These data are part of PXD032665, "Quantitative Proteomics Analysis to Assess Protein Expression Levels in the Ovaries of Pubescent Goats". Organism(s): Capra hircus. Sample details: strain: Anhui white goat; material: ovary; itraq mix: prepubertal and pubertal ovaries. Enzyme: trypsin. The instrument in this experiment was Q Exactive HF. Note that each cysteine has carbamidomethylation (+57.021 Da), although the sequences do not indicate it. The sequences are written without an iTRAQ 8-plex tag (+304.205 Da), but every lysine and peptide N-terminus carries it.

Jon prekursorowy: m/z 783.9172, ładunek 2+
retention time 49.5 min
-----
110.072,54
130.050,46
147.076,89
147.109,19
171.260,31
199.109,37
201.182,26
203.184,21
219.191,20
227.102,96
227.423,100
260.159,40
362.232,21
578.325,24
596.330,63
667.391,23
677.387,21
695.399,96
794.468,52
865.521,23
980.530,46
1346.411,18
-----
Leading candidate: GFSVVADTPELQ [99%]
PTMs: only the fixed ones
Molecular formula: C63[13C]7H111N16[15N]O23
Theoretical neutral mass: 1565.8244 Da
Precursor mass error: -2.9 ppm
Cleavages seen: 7 of 11
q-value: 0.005
Measured neutral mass: 1565.820 Da
Specificity: one end was not made by the enzyme
Order not fixed by the main ion series: F2-S3, A6-D7, T8-E10
What each peak is: y1-NH3 130.050, y1 147.076, internal PE 227.102, y2 260.159, b1 362.232, b3-H2O 578.325, b3 596.330, b4-H2O 677.387, b4 695.399, b5 794.468, b7 980.530